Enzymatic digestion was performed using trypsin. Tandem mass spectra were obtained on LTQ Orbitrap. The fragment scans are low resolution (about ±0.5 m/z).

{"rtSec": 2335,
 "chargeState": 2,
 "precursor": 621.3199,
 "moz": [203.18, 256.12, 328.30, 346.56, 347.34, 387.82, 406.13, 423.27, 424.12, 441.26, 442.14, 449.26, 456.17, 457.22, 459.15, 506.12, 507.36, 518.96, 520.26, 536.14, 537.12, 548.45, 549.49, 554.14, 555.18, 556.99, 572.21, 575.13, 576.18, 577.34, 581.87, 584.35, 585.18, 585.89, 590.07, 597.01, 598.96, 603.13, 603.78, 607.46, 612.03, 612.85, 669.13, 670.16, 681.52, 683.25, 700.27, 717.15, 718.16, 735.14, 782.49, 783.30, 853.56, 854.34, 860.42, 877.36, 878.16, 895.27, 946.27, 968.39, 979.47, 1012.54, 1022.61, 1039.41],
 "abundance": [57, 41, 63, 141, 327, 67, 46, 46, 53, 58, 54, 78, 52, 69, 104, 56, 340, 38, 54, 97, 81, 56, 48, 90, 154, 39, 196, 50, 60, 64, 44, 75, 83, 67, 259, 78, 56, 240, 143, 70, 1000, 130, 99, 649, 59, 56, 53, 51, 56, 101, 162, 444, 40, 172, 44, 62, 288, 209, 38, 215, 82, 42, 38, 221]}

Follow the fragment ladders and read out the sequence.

Neutral precursor mass: 1240.625 Da, from m/z 621.3199 at charge 2+.

Here is the y series, read from the C-terminus and starting from water plus a proton (19.018):
y ion 347.34: +328.32 = a gap, not read here
y ion 507.36: +160.02 = C(+57.02)
y ion 670.16: +162.80 = Y
y ion 783.30: +113.14 = L/I
y ion 854.34: +71.04 = A
y ion 968.39: +114.05 = N
y ion 1039.41: +71.02 = A
Beyond the last y ion, up to the whole peptide (MH+): 202.22 = possibly A + M, or D + S, or T + T

b-ion ladder, read starting at the N-terminus, from a single proton (1.007):
b ion 459.15: +458.14 = a gap, not read here
b ion 572.21: +113.06 = L/I
b ion 735.14: +162.93 = Y
b ion 895.27: +160.13 = C(+57.02)
From: last b ion; to: whole peptide (MH+ - H2O); difference: 328.35 = a gap, not read here

Result: <202.22>ANALYC[Carbamidomethyl]<328.32>, incomplete where a mass is shown. Leu and Ile weigh the same, so both are written L.

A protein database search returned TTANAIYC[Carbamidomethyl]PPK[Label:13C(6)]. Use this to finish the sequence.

202.22 Da is TT, whose residues add up to 202.095.
328.32 Da is PPK[Label:13C(6)], whose residues add up to 328.221.
Total: 1240.622 Da calculated, 1240.625 Da from the precursor.

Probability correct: 0.99
Peak labels: b3-18 at 256.12 | y3 at 347.34 | b5 at 459.15 | y4 at 507.36 | y9^2 at 520.26 | b6-18 at 554.14 | b6-17 at 555.18 | b6 at 572.21 | parent-18^2 at 612.03 | y5 at 670.16 | b7-17 at 718.16 | b7 at 735.14 | y6 at 783.30 | y7 at 854.34 | b8-18 at 877.36 | b8 at 895.27 | y8 at 968.39 | y9 at 1039.41